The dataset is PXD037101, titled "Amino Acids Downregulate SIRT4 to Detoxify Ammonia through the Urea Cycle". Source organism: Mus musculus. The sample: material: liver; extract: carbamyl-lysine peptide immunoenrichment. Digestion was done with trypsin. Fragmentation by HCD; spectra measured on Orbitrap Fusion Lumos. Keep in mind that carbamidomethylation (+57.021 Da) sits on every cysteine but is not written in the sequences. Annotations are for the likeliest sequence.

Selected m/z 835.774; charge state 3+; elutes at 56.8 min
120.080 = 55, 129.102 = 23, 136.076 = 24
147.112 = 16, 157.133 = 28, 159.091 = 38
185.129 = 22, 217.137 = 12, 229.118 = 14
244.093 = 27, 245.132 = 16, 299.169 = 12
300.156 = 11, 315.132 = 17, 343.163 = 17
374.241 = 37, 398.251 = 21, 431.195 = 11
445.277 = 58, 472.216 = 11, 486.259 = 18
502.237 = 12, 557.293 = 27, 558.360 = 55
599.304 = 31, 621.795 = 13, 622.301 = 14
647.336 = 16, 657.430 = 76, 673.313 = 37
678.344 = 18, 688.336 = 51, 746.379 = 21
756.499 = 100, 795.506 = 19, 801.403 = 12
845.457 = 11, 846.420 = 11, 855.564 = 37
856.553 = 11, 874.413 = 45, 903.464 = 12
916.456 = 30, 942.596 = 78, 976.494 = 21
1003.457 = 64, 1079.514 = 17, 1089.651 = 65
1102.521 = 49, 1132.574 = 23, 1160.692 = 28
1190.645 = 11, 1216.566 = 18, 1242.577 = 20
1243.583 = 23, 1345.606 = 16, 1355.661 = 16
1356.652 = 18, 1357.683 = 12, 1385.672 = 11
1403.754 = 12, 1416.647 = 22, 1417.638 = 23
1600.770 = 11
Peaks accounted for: 120.08: imm F | 129.10: y1-H2O+ | 147.11: y1+ | 157.13: int IA-CO | 159.09: imm W | 185.13: int IA | 229.12: int DI | 244.09: int NE | 299.17: int LAN | 300.16: int DIA | 315.13: int NEA | 343.16: int EVN | 374.24: y3+ | 431.20: int DIAM | 445.28: y4+ | 486.26: b4+ | 502.24: b8++ | 557.29: b5+ | 558.36: y5+ | 657.43: y6+ | 673.31: b11++ | 688.34: b6+ | 756.50: y7+ | 846.42: a7+ | 855.56: y8+ | 874.41: b7+ | 942.60: y9+ | 1003.46: b8+ | 1089.65: y10+ | 1102.52: b9+ | 1160.69: y11+ | 1216.57: b10+ | 1345.61: b11+ | 1416.65: b12+ | 1417.64: b12+ 13C
Best hit: KEDIAMWEVNEAFSVVVLANIK (prob. 0.99)
Chemical formula: C114H181N27O34S; Explained intensity: 71%; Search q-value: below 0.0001; From protein: Acetyl-CoA acetyltransferase, mitochondrial (Acat1, Q8QZT1); Protein's organism: Mus musculus; Order taken from the database: K1-I4, N20-I21